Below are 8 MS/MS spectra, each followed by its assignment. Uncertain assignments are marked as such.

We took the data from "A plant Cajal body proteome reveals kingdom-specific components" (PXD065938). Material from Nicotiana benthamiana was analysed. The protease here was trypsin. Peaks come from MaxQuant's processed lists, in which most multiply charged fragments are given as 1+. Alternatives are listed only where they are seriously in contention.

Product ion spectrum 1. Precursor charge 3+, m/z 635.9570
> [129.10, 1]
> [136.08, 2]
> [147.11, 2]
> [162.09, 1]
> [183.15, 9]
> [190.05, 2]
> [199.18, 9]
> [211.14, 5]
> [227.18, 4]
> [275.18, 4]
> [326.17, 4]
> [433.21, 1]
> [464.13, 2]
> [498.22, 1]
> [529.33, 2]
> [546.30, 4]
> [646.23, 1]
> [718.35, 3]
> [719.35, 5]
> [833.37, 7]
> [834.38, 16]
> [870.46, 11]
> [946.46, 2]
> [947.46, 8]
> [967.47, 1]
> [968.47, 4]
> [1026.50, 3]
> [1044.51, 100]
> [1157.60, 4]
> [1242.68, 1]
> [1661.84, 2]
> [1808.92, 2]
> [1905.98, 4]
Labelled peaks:
147.11: y1 +K
529.33: y5
870.46: y8 +PED
190.05: b1 +(ac)-M(ox)
464.13: b3 +NC(cam)
129.10: y1-H2O
646.23: b5-H2O
Putative IDs:
  (ac)-M(ox)NC(cam)SISGEVPEDPVVSK: 0.90
Backbone bonds with an ion: 5 of 16 | Precursor neutral mass: 1904.849 Da

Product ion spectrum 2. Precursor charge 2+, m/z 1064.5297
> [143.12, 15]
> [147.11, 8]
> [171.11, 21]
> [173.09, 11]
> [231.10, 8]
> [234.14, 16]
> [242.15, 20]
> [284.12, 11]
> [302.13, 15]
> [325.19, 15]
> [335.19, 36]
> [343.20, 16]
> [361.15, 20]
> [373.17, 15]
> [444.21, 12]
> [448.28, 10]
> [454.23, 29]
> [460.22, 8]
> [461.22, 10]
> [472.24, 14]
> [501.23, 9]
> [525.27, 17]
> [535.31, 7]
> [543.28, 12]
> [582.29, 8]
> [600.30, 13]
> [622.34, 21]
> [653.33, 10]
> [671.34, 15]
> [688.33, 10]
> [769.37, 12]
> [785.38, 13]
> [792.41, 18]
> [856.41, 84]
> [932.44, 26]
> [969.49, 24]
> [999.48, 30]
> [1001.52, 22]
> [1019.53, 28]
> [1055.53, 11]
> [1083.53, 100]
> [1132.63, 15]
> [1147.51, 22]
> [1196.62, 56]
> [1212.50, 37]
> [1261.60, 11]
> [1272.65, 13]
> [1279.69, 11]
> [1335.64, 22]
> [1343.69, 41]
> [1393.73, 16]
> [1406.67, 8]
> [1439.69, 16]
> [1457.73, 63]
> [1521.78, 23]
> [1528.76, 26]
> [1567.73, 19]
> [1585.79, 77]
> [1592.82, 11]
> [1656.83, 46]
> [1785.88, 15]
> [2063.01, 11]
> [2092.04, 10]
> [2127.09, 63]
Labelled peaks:
147.11: y1 +K
234.14: y2 +S
335.19: y3 +T
448.28: y4 +I
535.31: y5 +S
622.34: y6 +S
769.37: y7 +M(ox)
856.41: y8 +S
969.49: y9 +I
1083.53: y10 +N
1196.62: y11 +I
1343.69: y12 +F
1457.73: y13 +N
1528.76: y14 +A
1585.79: y15 +G
1656.83: y16 +A
1785.88: y17 +E
171.11: b2 +AV
242.15: b3 +A
343.20: b4 +T
472.24: b5 +E
543.28: b6 +A
600.30: b7 +G
671.34: b8 +A
785.38: b9 +N
932.44: b10 +F
1272.65: b13 +INI
792.41: y8-CH4SO
1019.53: y10-CH4SO
1132.63: y11-CH4SO
1279.69: y12-CH4SO
1393.73: y13-CH4SO
1521.78: y15-CH4SO
1592.82: y16-CH4SO
325.19: b4-H2O
454.23: b5-H2O
525.27: b6-H2O
582.29: b7-H2O
653.33: b8-H2O
143.12: a2
1055.53: prec-H2O^2
173.09: internal AT
231.10: internal TE
284.12: internal ATE-H2O
302.13: internal ATE
373.17: internal ATEA
Putative IDs:
  AVATEAGANFINISM(ox)SSITSK: 0.99
Backbone bonds with an ion: 19 of 20 | Precursor neutral mass: 2127.045 Da

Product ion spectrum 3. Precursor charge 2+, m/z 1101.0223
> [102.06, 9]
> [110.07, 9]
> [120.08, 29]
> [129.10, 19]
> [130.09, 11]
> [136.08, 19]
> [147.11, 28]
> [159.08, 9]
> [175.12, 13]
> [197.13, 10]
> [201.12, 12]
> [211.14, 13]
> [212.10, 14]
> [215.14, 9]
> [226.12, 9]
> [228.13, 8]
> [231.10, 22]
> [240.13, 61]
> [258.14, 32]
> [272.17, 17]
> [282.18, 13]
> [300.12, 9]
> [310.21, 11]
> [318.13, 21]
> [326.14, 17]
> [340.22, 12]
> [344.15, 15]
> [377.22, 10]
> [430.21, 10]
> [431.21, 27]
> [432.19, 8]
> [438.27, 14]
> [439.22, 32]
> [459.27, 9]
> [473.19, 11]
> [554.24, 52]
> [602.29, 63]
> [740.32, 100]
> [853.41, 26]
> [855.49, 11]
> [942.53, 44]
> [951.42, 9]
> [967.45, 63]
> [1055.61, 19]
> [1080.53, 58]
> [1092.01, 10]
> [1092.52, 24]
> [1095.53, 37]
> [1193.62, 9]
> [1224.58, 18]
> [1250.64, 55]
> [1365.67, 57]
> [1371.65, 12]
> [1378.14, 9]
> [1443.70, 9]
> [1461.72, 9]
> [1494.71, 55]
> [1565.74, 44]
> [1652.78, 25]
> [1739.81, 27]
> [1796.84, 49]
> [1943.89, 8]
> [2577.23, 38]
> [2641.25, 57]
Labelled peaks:
147.11: y1 +K
439.22: y3 +YE
554.24: y4 +D
740.32: y5 +W
853.41: y6 +I
967.45: y7 +N
1080.53: y8 +L
1193.62: y9 +L
1250.64: y10 +G
1365.67: y11 +D
1494.71: y12 +E
1565.74: y13 +A
1652.78: y14 +S
1739.81: y15 +S
1796.84: y16 +G
1943.89: y17 +F
159.08: b2 +AS
258.14: b3 +V
1461.72: b15
129.10: y1-H2O
130.09: y1-NH3
240.13: b3-H2O
1443.70: b15-H2O
1092.01: prec-H2O^2
1092.52: prec-NH3^2
228.13: internal LN
102.06: immonium E
120.08: immonium F
136.08: immonium Y
Putative IDs:
  ASVFGSSAEDGLLNIWDYEK: 0.99
Backbone bonds with an ion: 17 of 19 | Precursor neutral mass: 2200.030 Da

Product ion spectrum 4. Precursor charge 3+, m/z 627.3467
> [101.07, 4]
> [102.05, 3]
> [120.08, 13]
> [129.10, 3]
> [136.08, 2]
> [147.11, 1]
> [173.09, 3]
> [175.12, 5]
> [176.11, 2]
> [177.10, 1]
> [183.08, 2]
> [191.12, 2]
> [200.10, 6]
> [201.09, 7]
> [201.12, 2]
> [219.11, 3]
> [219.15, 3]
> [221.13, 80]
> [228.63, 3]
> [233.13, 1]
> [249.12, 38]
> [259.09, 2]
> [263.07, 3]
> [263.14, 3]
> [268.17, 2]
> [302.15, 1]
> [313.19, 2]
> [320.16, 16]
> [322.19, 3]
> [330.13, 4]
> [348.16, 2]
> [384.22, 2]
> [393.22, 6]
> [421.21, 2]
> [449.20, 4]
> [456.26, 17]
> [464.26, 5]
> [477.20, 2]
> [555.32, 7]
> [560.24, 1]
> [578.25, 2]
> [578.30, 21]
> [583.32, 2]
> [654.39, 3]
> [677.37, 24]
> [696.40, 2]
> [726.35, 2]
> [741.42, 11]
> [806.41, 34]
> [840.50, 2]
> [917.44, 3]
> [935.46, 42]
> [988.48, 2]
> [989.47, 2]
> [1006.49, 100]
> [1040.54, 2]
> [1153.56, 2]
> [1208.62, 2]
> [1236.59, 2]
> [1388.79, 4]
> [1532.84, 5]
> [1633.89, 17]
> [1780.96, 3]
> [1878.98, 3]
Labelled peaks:
175.12: y1 +R
456.26: y4 +PPS
228.63: y4^2
555.32: y5 +V
654.39: y6 +V
741.42: y7 +S
840.50: y8 +V
200.10: b2 +AQ
313.19: b3 +I
384.22: b4 +A
583.32: b6 +QA
696.40: b7 +L
1040.54: b10 +SQE
183.08: b2-NH3
1208.62: b12-H2O
101.07: immonium Q
102.05: immonium E
Putative IDs:
  AQIAQALSQEVSVVPPSR: 0.90
Backbone bonds with an ion: 11 of 17 | Precursor neutral mass: 1879.018 Da

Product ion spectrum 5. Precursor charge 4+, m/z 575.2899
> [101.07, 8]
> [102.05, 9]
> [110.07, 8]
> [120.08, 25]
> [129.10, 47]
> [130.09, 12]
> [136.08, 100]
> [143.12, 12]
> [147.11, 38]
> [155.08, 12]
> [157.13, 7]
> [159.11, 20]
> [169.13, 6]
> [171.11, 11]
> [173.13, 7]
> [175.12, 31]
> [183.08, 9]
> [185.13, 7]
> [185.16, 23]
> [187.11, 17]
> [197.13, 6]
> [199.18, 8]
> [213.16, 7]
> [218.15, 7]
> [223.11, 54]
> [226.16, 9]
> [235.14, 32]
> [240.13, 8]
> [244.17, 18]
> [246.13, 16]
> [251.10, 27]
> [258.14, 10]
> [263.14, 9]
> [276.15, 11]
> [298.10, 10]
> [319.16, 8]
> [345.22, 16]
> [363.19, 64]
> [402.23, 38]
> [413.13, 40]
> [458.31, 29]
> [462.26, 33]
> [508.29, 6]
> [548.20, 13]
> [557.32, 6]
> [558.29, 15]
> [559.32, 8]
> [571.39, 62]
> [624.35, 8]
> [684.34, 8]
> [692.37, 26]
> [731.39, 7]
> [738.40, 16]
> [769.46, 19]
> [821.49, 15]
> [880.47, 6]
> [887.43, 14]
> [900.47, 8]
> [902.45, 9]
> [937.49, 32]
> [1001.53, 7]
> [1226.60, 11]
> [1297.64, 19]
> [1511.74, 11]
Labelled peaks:
147.11: y1 +K
244.17: y2 +P
1226.60: y10
1297.64: y11 +A
1511.74: y13 +DV
226.16: b2 +KP
624.35: b6
902.45: b8 +YD
129.10: y1-H2O
130.09: y1-NH3
101.07: immonium Q
102.05: immonium E
120.08: immonium F
136.08: immonium Y
Putative IDs:
  KPPPGFYDVAEEDRPVEQPK: 0.90
Backbone bonds with an ion: 8 of 19 | Precursor neutral mass: 2297.130 Da

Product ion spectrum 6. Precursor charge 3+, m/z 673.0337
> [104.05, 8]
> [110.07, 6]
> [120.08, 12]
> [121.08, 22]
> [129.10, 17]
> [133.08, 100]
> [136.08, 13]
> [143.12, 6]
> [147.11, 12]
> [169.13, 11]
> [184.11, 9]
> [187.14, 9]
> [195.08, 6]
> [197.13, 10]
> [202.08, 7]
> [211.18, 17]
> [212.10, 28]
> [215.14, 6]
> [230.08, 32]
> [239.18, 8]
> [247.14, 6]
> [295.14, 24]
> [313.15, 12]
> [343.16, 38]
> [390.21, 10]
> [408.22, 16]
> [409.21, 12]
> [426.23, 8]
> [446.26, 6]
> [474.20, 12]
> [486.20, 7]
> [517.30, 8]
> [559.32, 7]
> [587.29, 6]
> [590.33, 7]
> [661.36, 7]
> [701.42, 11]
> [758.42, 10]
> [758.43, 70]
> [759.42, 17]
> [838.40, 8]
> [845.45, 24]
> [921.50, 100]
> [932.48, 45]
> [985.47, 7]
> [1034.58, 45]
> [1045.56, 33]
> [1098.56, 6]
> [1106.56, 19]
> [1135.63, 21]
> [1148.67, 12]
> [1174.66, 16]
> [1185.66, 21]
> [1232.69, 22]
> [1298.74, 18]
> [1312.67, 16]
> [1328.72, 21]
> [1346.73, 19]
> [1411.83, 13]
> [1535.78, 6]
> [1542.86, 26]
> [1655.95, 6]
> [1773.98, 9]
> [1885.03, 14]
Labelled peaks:
1535.78: y13
143.12: a2
120.08: immonium F
136.08: immonium Y
Putative IDs:
  GLPTLYFISPDPNKDAIR: 0.60
Precursor neutral mass: 2016.079 Da

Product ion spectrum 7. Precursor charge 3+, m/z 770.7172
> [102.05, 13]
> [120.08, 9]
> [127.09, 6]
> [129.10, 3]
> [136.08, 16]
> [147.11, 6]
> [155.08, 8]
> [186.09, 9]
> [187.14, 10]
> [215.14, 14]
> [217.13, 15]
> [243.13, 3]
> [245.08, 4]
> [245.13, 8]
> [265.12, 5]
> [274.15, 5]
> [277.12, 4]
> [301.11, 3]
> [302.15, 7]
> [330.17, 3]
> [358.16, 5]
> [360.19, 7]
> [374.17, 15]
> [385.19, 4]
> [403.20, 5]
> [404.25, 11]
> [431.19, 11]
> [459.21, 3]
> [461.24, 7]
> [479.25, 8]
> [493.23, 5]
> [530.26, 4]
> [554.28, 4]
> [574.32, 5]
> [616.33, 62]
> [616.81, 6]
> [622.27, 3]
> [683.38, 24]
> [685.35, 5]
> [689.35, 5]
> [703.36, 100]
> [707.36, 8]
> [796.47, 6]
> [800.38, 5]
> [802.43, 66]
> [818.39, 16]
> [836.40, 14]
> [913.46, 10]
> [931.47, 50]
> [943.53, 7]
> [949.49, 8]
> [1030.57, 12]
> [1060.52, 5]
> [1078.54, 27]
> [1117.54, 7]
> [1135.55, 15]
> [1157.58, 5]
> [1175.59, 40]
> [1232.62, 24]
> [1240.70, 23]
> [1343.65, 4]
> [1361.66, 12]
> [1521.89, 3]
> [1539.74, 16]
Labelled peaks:
147.11: y1 +K
404.25: y4 +GTV
616.33: y6 +PD
703.36: y7 +S
802.43: y8 +V
931.47: y9 +E
1175.59: y11 +PF
616.81: y12^2 +G
1361.66: y13 +E
215.14: b2 +LT
479.25: b4 +YT
707.36: b6 +LD
836.40: b7 +E
949.49: b8 +I
1078.54: b9 +E
1135.55: b10 +G
1232.62: b11 +P
129.10: y1-H2O
685.35: y7-H2O
913.46: y9-H2O
1157.58: y11-H2O
1343.65: y13-H2O
360.19: b3-H2O
461.24: b4-H2O
574.32: b5-H2O
689.35: b6-H2O
818.39: b7-H2O
1060.52: b9-H2O
1117.54: b10-H2O
187.14: a2
127.09: internal GP-CO
155.08: internal GP
217.13: internal PF-CO
243.13: internal EI
245.08: internal DE
245.13: internal PF
277.12: internal FE
302.15: internal GPF
330.17: internal TLD
358.16: internal LDE
374.17: internal PFE
431.19: internal EGPF
459.21: internal TLDE
493.23: internal YTLD
102.05: immonium E
120.08: immonium F
136.08: immonium Y
Putative IDs:
  LTYTLDEIEGPFEVSPDGTVK: 0.99
Backbone bonds with an ion: 14 of 20 | Precursor neutral mass: 2309.130 Da

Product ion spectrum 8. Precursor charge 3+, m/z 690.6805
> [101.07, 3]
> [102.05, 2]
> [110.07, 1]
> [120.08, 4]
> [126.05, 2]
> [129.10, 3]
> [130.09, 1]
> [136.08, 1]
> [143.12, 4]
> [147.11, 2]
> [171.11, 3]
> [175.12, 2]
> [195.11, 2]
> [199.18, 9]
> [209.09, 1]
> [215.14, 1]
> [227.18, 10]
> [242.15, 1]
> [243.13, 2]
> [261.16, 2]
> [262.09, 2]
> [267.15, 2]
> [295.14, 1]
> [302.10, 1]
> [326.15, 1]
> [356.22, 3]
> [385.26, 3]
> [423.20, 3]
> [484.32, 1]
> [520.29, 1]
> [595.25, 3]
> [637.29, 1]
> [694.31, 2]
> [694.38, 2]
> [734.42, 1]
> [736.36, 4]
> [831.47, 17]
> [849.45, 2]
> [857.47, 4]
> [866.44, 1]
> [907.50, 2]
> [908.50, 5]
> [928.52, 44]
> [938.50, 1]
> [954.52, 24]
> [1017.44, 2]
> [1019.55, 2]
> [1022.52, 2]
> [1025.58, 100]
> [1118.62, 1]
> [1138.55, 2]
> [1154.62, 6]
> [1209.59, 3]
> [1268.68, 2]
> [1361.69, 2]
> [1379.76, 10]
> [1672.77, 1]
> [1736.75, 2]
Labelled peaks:
147.11: y1 +K
261.16: y2 +N
857.47: y8
954.52: y9 +P
295.14: b2 +FF
423.20: b3 +Q
1017.44: b9
129.10: y1-H2O
130.09: y1-NH3
267.15: a2
101.07: immonium Q
120.08: immonium F
Putative IDs:
  FFQPGDPNNVPPGTIIDNK: 0.90
Backbone bonds with an ion: 7 of 18 | Precursor neutral mass: 2069.020 Da